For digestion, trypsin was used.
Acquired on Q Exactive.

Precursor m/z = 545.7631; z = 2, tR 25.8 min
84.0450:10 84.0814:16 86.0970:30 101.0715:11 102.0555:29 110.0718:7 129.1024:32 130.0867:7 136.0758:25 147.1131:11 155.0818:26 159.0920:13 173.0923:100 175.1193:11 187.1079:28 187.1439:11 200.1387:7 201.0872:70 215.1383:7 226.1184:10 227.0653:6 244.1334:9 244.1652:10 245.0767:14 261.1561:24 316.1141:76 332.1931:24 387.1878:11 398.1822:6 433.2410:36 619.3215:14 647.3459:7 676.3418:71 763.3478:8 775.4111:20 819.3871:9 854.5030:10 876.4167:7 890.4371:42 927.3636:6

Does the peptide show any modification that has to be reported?
None to report.

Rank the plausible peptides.
AEDVGWTANK
Probability correct: 99%

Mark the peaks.
Imm-E-H2O: 84.0450
Imm-K-NH3: 84.0814
Imm-E: 102.0555
y1-H2O: 129.1024
y1-NH3: 130.0867
y1: 147.1131
Imm-W: 159.0920
a2: 173.0923
b2: 201.0872
int. ED-H2O: 227.0653
int. ED: 245.0767
y2: 261.1561
b3: 316.1141
y3: 332.1931
y4: 433.2410
y5: 619.3215
y6: 676.3418
y7: 775.4111
y8: 890.4371

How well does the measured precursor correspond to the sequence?
Computed m/z 545.7618, giving +2.3 ppm error.

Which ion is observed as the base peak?
The signal at m/z 173.0923 is annotated a2: the first 2 residues (AE), charge 1+, minus CO.

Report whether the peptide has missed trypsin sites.
No, none.